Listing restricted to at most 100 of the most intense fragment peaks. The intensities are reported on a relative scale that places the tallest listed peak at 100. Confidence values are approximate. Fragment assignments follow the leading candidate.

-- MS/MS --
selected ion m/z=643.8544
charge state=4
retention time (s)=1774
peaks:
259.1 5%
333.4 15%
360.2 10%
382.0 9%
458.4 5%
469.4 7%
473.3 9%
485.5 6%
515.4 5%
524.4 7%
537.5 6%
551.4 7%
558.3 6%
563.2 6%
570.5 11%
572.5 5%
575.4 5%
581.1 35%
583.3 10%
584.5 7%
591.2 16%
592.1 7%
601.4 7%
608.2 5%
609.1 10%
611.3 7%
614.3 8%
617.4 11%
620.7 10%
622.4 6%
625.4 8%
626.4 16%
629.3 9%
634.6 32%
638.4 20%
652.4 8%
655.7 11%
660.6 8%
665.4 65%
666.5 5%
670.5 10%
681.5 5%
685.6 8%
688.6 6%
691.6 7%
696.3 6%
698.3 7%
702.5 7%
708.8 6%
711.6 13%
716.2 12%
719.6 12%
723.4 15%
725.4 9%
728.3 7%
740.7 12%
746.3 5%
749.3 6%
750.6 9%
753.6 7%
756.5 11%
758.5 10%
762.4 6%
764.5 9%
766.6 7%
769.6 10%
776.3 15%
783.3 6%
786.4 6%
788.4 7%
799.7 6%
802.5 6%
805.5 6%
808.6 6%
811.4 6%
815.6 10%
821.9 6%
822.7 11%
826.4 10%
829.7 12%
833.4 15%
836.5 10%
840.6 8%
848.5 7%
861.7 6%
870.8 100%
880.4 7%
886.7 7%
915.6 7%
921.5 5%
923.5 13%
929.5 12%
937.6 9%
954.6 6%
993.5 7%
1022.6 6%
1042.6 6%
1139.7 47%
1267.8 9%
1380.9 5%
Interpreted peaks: y8 = 929.5, y9 = 1042.6, y10 = 1139.7, y10^2 = 570.5, y11 = 1267.8, y11^2 = 634.6, y12 = 1380.9, y13^2 = 740.7, y15^2 = 870.8, y15^3 = 581.1, y17^2 = 954.6, b4 = 551.4, b5 = 665.4, b5^2 = 333.4, b6 = 762.4, b6^2 = 382.0, b7 = 833.4, b14^2 = 822.7, b16^2 = 915.6, y5-H2O = 626.4, y6-H2O = 725.4, b5+i = 666.5
Match: H(+57.02)VQENPAPYVIKPLGEVQNVKR (0.40) / (+57.02)-HVQENPAPYVIKPLGEVQNVKR (0.15) / HVQE(+57.02)NPAPYVIKPLGEVQNVKR (0.15) / something else (0.30)

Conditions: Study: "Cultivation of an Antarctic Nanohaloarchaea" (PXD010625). Enzyme: trypsin. Instrument = Orbitrap Fusion Lumos. Fragment masses are of low resolution, good to about 0.5 m/z.